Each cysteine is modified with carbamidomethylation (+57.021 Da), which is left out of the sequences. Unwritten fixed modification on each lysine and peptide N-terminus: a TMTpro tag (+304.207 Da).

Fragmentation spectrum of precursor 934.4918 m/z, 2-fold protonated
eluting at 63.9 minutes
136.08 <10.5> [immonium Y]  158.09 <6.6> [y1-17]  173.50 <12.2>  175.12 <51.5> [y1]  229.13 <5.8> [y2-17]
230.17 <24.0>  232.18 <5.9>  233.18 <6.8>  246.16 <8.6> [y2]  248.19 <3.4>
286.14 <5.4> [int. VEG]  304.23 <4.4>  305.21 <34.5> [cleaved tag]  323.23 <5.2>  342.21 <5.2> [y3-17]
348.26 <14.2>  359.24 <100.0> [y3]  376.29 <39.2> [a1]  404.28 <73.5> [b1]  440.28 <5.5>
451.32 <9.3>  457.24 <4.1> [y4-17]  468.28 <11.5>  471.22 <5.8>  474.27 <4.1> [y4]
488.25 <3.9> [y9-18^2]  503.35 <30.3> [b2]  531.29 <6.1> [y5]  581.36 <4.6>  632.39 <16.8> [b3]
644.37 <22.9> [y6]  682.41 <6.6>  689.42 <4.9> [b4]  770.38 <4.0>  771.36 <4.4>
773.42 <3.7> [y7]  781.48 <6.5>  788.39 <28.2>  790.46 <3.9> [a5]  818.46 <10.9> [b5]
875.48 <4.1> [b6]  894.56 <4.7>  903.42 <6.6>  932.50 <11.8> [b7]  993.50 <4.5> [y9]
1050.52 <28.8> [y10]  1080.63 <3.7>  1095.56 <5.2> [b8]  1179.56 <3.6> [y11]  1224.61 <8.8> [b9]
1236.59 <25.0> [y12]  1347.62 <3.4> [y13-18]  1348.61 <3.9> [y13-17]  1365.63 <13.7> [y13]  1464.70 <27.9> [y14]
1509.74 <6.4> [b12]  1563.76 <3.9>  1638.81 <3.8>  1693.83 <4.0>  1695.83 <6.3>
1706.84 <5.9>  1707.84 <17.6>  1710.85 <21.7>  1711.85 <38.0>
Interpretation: VVEGEGGYELGDLAR
How sure: 0.99
Mods: only the fixed ones
Elemental formula: C75[13C]7H131N19[15N]2O28
Calculated mass: 1866.9648 Da
Error: +2.3 ppm
Intensity explained: 68%
Bond coverage: 14 of 14
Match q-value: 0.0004
Precursor neutral mass: 1866.969 Da
Order taken from the database: none

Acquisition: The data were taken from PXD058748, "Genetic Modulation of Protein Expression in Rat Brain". Material from Rattus norvegicus was analysed. The sample: material: whole brain. The protease used was trypsin. Fragmentation by HCD; spectra measured on Orbitrap Fusion.